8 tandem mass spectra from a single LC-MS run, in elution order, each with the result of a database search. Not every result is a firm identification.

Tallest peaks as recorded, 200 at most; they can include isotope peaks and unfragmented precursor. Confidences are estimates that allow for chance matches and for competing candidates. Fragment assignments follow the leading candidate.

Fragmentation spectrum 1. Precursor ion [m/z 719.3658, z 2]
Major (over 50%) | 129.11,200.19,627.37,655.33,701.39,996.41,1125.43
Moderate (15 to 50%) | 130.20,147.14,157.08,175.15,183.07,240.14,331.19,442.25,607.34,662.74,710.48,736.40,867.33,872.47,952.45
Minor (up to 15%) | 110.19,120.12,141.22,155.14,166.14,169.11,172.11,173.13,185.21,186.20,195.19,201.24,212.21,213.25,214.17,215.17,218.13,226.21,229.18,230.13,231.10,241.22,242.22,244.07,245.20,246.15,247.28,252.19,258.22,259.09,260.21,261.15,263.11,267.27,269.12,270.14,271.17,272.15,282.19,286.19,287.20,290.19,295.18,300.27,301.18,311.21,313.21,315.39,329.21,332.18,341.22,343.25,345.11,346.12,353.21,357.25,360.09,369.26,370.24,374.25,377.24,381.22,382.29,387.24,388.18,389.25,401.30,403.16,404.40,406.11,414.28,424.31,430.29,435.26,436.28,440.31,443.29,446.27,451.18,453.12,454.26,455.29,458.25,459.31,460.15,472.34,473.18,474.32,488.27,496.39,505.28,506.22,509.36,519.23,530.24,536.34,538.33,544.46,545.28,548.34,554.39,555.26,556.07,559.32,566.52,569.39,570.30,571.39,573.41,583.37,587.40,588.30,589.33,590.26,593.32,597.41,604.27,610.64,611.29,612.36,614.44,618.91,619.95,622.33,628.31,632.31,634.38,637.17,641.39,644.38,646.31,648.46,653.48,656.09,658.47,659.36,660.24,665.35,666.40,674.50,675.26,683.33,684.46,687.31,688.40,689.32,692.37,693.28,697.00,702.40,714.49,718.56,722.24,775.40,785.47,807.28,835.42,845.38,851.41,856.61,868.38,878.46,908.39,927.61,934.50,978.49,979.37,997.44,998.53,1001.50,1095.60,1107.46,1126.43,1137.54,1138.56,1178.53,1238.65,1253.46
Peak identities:
147.14,y1 +K
260.21,y2 +I
331.19,y3 +A
446.27,y4 +D
593.32,y5 +F
851.41,y7 +EE
952.45,y8 +T
1137.54,y9 +K(cam)
1238.65,y10 +T
200.19,b2 +AQ
301.18,b3 +T
587.40,b5 +K(cam)T
845.38,b7 +EE
1107.46,b9 +FD
1178.53,b10 +A
129.11,y1-H2O
183.07,b2-NH3
172.11,a2
569.39,b5-H2O or y9^2
710.48,parent-H2O^2
120.12,immonium F
1138.56,y9 M+1
Ranking:
1) AQTK(cam)TEEFDAIK [75%]
2) something unlisted [25%]

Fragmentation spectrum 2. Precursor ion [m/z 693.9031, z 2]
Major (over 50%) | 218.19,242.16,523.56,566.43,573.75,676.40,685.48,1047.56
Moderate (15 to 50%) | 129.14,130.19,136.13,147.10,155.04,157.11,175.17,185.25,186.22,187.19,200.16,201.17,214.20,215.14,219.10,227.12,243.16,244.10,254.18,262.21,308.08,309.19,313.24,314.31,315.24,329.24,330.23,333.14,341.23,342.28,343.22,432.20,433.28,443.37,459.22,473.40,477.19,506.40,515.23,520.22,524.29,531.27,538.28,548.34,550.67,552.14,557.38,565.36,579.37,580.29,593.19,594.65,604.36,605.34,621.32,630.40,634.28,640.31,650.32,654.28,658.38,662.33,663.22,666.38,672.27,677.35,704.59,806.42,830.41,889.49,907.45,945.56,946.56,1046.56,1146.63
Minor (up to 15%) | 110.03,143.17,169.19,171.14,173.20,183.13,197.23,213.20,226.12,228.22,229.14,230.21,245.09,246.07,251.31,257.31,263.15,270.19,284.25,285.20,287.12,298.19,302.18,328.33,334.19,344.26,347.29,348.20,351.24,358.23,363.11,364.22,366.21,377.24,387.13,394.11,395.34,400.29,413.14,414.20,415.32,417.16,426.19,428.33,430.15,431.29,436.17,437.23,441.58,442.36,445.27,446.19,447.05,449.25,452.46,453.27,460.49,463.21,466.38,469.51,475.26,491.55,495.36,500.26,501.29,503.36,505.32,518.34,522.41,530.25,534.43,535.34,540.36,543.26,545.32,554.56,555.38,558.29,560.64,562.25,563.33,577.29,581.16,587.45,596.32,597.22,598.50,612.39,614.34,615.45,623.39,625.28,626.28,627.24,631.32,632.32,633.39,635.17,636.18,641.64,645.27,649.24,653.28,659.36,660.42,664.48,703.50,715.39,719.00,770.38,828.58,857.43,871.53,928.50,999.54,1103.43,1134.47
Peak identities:
147.10,y1 +K
218.19,y2 +A
333.14,y3 +D
432.20,y4 +V
503.36,y5 +A
604.36,y6 +T
703.50,y7 +V
945.56,y9 +GK(cam)
1046.56,y10 +T
524.29,y10^2
242.16,b3 +GAI
341.23,b4 +V
200.16,y2-H2O
666.38,b7-H2O
214.20,a3
313.24,a4
129.14,b2 or y1-H2O
Ranking:
1) GAIVTGK(cam)VTAVDAK [70%]
2) something unlisted [30%]

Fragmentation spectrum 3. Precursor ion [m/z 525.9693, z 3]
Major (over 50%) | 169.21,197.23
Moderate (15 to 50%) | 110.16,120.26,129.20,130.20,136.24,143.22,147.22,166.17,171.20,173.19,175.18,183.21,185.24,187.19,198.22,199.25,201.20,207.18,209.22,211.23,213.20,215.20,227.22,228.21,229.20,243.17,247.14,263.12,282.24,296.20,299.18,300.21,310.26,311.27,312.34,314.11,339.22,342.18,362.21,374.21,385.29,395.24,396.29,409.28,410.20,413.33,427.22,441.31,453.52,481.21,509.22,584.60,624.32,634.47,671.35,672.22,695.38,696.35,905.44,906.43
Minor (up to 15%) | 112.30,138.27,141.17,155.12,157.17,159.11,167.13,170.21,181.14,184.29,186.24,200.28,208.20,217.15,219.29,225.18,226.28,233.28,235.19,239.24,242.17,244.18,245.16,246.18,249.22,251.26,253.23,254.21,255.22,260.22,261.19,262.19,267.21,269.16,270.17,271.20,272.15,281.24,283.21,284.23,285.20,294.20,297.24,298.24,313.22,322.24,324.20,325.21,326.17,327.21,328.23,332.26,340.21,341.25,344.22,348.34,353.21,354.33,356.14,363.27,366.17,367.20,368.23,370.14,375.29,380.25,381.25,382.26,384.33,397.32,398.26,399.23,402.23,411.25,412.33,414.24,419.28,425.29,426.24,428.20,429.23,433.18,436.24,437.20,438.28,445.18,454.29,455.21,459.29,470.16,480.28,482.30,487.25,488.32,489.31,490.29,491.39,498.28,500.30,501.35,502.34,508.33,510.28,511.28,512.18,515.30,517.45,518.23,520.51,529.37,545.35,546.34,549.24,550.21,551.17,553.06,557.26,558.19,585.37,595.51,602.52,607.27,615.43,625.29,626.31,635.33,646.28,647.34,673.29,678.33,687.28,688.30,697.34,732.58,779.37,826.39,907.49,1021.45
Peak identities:
147.22,y1 +K
260.22,y2 +I
374.21,y3 +N
487.25,y4 +I
624.32,y5 +H
695.38,y6 +A
453.52,y8^2 +PI
584.60,y10^2 +M(ox)D
197.23,b2 +(+26)-LG
310.26,b3 +I
409.28,b4 +V
671.35,b6 +M(ox)D
129.20,y1-H2O
169.21,a2
110.16,immonium H
Ranking:
1) (+26)-LGIVM(ox)DPIAHINIK [90%]
Explained intensity: 17%
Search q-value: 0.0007
Order not fixed by the main ion series: L1-G2, M5-D6, P7-I8

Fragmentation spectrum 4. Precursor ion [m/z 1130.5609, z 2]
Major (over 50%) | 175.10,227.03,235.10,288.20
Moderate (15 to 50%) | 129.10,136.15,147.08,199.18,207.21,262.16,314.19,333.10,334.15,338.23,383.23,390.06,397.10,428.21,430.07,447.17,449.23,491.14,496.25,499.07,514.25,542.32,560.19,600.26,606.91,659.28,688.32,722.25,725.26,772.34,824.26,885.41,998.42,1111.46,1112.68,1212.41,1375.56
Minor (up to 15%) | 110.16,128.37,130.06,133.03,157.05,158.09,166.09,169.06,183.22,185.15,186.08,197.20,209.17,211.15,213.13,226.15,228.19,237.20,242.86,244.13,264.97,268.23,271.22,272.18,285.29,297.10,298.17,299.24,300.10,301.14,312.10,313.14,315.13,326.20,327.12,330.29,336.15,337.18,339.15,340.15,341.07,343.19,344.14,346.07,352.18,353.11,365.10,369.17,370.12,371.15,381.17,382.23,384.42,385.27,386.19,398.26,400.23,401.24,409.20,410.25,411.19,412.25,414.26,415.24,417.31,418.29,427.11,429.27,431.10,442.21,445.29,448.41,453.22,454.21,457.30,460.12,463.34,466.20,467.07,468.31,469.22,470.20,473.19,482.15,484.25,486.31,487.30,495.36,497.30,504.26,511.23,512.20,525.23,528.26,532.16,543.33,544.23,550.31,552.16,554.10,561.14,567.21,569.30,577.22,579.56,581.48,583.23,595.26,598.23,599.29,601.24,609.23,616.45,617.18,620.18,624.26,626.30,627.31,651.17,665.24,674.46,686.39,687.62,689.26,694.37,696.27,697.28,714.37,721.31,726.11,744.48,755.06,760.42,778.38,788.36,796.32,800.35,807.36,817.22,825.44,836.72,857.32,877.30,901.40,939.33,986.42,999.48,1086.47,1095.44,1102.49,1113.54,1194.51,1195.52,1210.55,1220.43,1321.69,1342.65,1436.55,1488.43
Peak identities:
147.08,y1 +K
262.16,y2 +D
333.10,y3 +A
447.17,y4 +N
560.19,y5 +L
659.28,y6 +V
772.34,y7 +I
1321.69,y12
227.03,b2 +(+26)-AE
390.06,b3 +Y
491.14,b4 +T
725.26,b6 +PH
824.26,b7 +V
939.33,b8 +D
1212.41,b11 +TGD
1375.56,b12 +Y
473.19,b4-H2O
1194.51,b11-H2O
199.18,a2
796.32,a7
885.41,y8 or y16^2
136.15,immonium Y
561.14,y5 M+1
726.11,b6 M+1
825.44,b7 M+1
Ranking:
1) (+26)-AEYTPHVDTGDYIIVLNADK [75%]
2) something unlisted [25%]

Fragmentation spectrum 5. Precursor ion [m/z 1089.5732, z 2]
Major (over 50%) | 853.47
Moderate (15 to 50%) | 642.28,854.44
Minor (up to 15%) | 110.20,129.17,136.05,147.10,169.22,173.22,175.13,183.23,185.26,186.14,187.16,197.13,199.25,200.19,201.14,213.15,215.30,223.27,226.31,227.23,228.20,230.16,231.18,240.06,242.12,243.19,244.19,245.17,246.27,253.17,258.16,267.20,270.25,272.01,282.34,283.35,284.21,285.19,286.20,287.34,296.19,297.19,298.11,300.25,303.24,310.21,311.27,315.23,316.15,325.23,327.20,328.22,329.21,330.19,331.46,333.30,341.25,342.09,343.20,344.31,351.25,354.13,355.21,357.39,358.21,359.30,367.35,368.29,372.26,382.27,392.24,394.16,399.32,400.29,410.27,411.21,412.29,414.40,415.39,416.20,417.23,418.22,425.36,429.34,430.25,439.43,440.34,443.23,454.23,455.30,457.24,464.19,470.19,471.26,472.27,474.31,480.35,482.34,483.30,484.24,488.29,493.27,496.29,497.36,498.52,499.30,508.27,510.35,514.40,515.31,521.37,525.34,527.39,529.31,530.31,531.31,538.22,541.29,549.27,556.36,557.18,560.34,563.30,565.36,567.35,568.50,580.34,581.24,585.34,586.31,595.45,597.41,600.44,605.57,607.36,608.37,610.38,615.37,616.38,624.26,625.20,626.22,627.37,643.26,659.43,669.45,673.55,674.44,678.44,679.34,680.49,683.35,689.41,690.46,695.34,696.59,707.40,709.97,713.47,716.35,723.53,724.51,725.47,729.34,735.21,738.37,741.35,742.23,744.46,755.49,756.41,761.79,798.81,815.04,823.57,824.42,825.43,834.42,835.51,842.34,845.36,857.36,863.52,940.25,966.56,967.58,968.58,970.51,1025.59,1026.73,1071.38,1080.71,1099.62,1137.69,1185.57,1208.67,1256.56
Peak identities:
147.10,y1 +K
333.30,y3 +SV
496.29,y4 +Y
659.43,y5 +Y
756.41,y6 +P
853.47,y7 +P
966.56,y8 +I
1208.67,y10 +EI
227.23,b2 +(+26)-SL
328.22,b3 +T
457.24,b4 +E
585.34,b5 +Q
642.28,b6 +G
741.35,b7 +V
970.51,b9 +TQ
1099.62,b10 +E
310.21,b3-H2O
567.35,b5-H2O
824.42,b8-H2O
199.25,a2
300.25,a3
136.05,immonium Y
568.50,b5-H2O M+1
586.31,b5 M+1
643.26,b6 M+1
742.23,b7 M+1
854.44,y7 M+1
967.58,y8 M+1
Ranking:
1) (+26)-SLTEQGVTQEIIPPYYSVK [90%]
Explained intensity: 33%
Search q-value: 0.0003
Order not fixed by the main ion series: S1-L2, T8-Q9, S17-V18

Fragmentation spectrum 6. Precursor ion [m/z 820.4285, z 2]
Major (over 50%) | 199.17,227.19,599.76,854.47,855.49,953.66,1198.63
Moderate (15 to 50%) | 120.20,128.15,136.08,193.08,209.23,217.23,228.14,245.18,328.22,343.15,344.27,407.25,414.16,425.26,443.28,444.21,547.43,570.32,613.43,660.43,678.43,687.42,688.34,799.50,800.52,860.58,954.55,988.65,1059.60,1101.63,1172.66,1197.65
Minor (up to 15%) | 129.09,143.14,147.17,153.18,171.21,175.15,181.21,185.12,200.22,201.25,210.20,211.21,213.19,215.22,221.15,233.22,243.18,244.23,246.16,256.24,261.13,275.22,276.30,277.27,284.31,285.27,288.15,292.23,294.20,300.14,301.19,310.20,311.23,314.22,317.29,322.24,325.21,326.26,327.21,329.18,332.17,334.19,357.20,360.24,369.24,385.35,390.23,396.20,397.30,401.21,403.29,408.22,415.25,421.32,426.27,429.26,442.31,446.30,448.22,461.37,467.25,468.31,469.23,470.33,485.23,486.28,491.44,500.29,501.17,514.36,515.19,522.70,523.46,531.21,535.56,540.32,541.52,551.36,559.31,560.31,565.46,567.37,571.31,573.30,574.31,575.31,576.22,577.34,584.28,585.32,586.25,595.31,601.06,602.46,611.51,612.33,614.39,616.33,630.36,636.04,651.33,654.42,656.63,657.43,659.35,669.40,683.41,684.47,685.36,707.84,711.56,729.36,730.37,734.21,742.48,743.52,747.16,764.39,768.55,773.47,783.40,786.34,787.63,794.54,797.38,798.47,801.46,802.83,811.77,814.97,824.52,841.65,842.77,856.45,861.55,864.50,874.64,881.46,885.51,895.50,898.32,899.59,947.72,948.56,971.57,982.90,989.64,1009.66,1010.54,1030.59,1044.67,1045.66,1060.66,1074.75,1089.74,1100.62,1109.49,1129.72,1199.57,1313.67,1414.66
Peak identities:
175.15,y1 +R
322.24,y2 +F
469.23,y3 +F
570.32,y4 +T
683.41,y5 +L
797.38,y6 +N
854.47,y7 +G
953.66,y8 +V
1100.62,y9 +F
1197.65,y10 +P
599.76,y10^2
227.19,b2 +(ac)-IA
328.22,b3 +T
443.28,b4 +D
540.32,b5 +P
687.42,b6 +F
209.23,b2-H2O
310.20,b3-H2O
425.26,b4-H2O
669.40,b6-H2O
768.55,b7-H2O
128.15,a1
199.17,a2
659.35,a6
120.20,immonium F
684.47,y5 M+1
954.55,y8 M+1
Ranking:
1) (ac)-IATDPFVGNLTFFR [85%]
2) something unlisted [15%]
Explained intensity: 27%
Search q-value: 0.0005
Order not fixed by the main ion series: I1-A2

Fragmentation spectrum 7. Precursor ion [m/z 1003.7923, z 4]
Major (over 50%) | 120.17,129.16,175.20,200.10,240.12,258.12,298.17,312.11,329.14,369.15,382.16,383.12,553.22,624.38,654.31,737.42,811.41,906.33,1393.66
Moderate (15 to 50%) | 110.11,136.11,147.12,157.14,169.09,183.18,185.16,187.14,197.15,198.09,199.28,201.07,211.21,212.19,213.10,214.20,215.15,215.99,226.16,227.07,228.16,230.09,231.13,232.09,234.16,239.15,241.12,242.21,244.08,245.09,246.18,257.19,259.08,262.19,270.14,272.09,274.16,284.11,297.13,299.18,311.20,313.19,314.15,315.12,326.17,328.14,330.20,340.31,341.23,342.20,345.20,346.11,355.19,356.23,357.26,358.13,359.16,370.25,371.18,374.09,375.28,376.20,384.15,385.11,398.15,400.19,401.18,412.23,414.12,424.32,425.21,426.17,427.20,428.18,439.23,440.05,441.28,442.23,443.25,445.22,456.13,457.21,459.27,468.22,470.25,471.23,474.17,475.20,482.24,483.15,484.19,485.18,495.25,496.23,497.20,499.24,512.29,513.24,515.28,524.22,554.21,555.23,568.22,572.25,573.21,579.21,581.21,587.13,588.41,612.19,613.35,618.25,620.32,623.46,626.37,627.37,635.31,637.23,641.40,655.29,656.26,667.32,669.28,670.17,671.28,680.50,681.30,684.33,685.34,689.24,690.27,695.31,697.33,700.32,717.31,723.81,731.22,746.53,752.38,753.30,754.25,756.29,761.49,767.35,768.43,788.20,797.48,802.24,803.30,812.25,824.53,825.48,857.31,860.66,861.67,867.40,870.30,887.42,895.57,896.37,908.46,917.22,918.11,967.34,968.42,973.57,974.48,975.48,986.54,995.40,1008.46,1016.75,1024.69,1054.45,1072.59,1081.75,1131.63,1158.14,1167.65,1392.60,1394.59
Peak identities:
175.20,y1 +R
312.11,y2 +H
369.15,y3 +G
482.24,y4 +I
553.22,y5 +A
654.31,y6 +T
767.35,y7 +L
1054.45,y10 +SAQ(deam)
1167.65,y11 +L
1393.66,y13 +PE
1081.75,y20^2
1131.63,y21^2 +V
258.12,b2 +QE
329.14,b3 +A
400.19,b4 +A
746.53,b16^2
495.25,b5-H2O
230.09,a2
1024.69,y19^2 or b21-H2O^2
110.11,immonium H
120.17,immonium F
370.25,y3 M+1
1394.59,y13 M+1
Ranking:
1) QEAALGAGAAHSEALNFIVNTILAQKPELSAQ(deam)LTAIGHR [55%]
2) something unlisted [45%]

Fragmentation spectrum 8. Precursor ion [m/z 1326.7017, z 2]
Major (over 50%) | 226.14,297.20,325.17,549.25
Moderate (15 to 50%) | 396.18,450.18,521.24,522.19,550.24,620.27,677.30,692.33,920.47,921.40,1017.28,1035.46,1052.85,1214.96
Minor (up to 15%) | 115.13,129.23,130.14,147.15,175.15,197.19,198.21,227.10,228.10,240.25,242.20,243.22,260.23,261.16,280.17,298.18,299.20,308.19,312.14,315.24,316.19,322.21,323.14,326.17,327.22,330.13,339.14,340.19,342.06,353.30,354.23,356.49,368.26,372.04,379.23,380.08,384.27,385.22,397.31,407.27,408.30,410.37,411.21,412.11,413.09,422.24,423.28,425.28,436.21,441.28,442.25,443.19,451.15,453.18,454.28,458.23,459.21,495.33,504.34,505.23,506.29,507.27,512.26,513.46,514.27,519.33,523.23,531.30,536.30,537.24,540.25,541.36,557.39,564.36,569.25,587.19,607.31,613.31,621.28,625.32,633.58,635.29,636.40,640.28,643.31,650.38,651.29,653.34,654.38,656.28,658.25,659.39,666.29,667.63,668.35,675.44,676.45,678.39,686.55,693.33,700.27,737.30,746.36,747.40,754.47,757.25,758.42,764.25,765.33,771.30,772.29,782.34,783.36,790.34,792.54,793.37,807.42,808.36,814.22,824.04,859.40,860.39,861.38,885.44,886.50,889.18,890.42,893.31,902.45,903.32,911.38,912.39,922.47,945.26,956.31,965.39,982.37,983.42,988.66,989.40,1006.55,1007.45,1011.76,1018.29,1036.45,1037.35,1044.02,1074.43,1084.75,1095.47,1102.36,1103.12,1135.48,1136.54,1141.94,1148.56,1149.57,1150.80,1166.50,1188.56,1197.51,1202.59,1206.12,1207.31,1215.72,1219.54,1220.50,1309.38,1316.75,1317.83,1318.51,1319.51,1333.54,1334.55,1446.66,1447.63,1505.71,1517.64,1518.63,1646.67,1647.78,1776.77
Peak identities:
147.15,y1 +K
260.23,y2 +L
407.27,y3 +F
536.30,y4 +E
692.33,y5 +R
807.42,y6 +D
920.47,y7 +L
1035.46,y8 +D
1148.56,y9 +L
1219.54,y10 +A
1446.66,y12 +LN
1017.28,y18^2
1102.36,y20^2 +VA
1214.96,y22^2 +PQ
322.21,b3 +(pyro)-EIP
450.18,b4 +Q
549.25,b5 +V
620.27,b6 +A
677.30,b7 +G
764.25,b8 +S
1006.55,b10 +LE
1135.48,b11 +E
242.20,y2-H2O
790.34,y6-NH3
746.36,b8-H2O
859.40,b9-H2O
989.40,b10-NH3
1188.56,b12-H2O
422.24,a4
521.24,a5
451.15,b4 M+1
537.24,y4 M+1
550.24,b5 M+1
621.28,b6 M+1
678.39,b7 M+1
693.33,y5 M+1
808.36,y6 M+1
921.40,y7 M+1
1036.45,y8 M+1
1149.57,y9 M+1
1220.50,y10 M+1
Ranking:
1) (pyro)-EIPQVAGSLEEALNALDLDREFLK [75%]
2) something unlisted [25%]

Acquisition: Sample origin: Salmonella phage SPN3US. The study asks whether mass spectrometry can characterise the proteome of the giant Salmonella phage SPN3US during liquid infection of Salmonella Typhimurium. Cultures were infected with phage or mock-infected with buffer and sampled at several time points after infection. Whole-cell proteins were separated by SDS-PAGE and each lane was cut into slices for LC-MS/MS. Conditions of this sample: material: cells; medium: M9CA medium with glucose. The proteins underwent trypsin digestion. The instrument was Orbitrap Fusion Lumos. Expect fragment mass errors of up to 0.5 m/z.